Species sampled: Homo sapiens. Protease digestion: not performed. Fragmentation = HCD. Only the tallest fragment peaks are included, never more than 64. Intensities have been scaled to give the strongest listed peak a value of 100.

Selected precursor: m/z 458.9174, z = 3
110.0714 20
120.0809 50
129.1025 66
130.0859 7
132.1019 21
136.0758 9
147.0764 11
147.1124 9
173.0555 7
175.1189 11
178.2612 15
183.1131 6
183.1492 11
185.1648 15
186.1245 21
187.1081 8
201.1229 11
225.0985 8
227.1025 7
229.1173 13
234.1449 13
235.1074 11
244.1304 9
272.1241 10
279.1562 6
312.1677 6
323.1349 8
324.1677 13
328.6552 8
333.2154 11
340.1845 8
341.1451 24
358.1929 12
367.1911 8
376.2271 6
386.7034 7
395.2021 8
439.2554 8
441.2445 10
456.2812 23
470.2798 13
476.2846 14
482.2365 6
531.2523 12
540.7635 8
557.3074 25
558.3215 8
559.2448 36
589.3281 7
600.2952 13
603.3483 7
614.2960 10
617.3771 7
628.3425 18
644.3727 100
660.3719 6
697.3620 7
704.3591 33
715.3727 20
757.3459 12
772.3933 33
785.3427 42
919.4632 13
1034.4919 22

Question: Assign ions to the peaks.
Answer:
129.10  y1-H2O
120.08  immonium F
772.39  y8
557.31  y5
456.28  b4
1034.49  y10
715.37  y7
110.07  immonium H
628.34  y6
919.46  y9
234.14  y2
470.28  y4
324.17  SHV internal
358.19  y7 2+
333.22  y3
147.11  y1
395.20  ASHV internal
439.26  b4-NH3
697.36  y7-H2O
130.09  y1-NH3
386.70  y8 2+
603.35  b5
660.37  b6
279.16  y5 2+

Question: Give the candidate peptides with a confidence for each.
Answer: KVIDFGSASHVSK
Chance of being right: 99%

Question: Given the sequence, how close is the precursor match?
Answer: That is an error of 0.0 ppm, since the calculated m/z is 458.9174.

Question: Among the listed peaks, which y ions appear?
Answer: y1, y2, y3, y4, y5, y6, y7, y8, y9 and y10.

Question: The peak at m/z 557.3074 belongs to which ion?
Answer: Peak m/z 557.3074 -> y5: the last 5 residues (SHVSK), charge 1+.